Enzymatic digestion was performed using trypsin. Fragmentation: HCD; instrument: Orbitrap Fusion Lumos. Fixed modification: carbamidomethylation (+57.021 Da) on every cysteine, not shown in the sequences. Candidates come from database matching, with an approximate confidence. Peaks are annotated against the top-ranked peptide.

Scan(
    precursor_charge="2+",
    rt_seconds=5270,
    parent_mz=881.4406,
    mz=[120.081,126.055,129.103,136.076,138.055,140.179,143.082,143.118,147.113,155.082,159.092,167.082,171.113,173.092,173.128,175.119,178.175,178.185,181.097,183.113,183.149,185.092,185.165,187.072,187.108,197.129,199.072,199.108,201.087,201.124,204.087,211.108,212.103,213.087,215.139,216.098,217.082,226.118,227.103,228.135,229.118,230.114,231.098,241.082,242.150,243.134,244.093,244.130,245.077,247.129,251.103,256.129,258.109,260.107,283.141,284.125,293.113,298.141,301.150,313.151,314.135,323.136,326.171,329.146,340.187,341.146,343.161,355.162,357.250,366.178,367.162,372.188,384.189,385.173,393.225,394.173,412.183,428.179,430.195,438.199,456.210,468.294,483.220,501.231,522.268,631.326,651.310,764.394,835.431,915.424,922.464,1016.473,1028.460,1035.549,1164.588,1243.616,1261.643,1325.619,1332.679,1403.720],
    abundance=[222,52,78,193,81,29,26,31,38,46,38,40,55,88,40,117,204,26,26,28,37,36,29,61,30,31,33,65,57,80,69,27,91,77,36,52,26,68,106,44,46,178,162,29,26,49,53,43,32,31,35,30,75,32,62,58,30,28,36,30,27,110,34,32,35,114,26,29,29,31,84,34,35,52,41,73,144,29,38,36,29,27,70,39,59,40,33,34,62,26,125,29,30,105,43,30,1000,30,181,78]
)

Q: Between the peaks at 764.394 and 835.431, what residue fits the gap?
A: gap=71.037; residue=alanine (A); residue mass=71.037

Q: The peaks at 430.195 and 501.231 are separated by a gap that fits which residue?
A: The peaks are 71.036 apart, matching alanine (A) with residue mass 71.037.

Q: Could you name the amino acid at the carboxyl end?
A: It is arginine (R).

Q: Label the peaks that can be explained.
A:
- 175.119: y1 +R
- 393.225: y3 +AF
- 522.268: y4 +E
- 651.310: y5 +E
- 764.394: y6 +L
- 835.431: y7 +A
- 922.464: y8 +S
- 1035.549: y9 +L
- 1164.588: y10 +E
- 1261.643: y11 +P
- 631.326: y11^2+
- 1332.679: y12 +A
- 1403.720: y13 +A
- 187.072: b2 +EG
- 258.109: b3 +A
- 430.195: b5 +TA
- 501.231: b6 +A
- 341.146: b4-H2O
- 412.183: b5-H2O
- 483.220: b6-H2O
- 230.114: a3
- 143.082: int(AA)
- 155.082: int(AT-H2O)
- 173.092: int(AT)
- 173.128: int(LS-CO)
- 183.113: int(LS-H2O)
- 199.108: int(PE-CO)
- 201.087: int(EA)
- 201.124: int(LS)
- 215.139: int(EL-CO)
- 226.118: int(ATA-H2O)
- 227.103: int(PE)
- 243.134: int(EL)
- 244.130: int(ATA)
- 298.141: int(APE)
- 301.150: int(GATA)
- 340.187: int(PEL)
- 120.081: Imm-F

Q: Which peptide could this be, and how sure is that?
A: EGATAAPELSALEEAFR - very high

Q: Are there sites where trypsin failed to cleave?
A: Zero.

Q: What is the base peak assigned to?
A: The signal at m/z 1261.643 corresponds to y11, namely the last 11 residues (PELSALEEAFR), charge 1+.

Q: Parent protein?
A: Tubulin polymerization-promoting protein (Tppp, Q7TQD2, Mus musculus), residues 39 to 55.